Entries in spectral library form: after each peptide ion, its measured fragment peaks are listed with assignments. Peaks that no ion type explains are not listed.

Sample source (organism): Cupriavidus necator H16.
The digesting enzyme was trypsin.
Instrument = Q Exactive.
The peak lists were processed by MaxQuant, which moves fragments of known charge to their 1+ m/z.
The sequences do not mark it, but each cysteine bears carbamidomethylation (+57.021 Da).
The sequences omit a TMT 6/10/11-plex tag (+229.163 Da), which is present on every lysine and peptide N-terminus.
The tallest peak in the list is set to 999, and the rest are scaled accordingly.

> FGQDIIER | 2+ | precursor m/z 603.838
(112.088,64) <R-NH3 immonium>
(120.082,55) <F immonium>
(158.093,85) <y1-NH3+>
(175.120,580) <y1+>
(186.089,35) <int GQ>
(230.172,440) <whole tag>
(287.137,73) <y2-NH3+>
(301.116,48) <int GQD>
(304.163,45) <y2+>
(349.246,52) <a1+>
(377.241,80) <b1+>
(400.222,32) <y3-NH3+>
(434.263,40) <b2+>
(530.332,317) <y4+>
(562.322,92) <b3+>
(677.348,651) <b4+>
(762.438,33) <a5+>
(790.432,232) <b5+>
(830.439,107) <y7+>
(903.518,84) <b6+>
(1032.557,57) <b7+>
(1206.672,999) <precursor+>
Chance of being right: 99%

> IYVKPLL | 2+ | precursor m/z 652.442
(136.077,140) <Y immonium>
(230.172,999) <whole tag>
(315.261,256) <a1+>
(343.256,346) <b1+>
(506.320,154) <b2+>
(605.388,131) <b3+>
(620.399,103) <int YVK>
(699.499,112) <y4+>
(934.653,81) <a4+>
(961.631,122) <y6+>
(962.649,272) <b4+>
(1144.789,96) <a6+>
(1172.787,94) <b6+>
(1303.880,897) <precursor+>
Chance of being right: 95%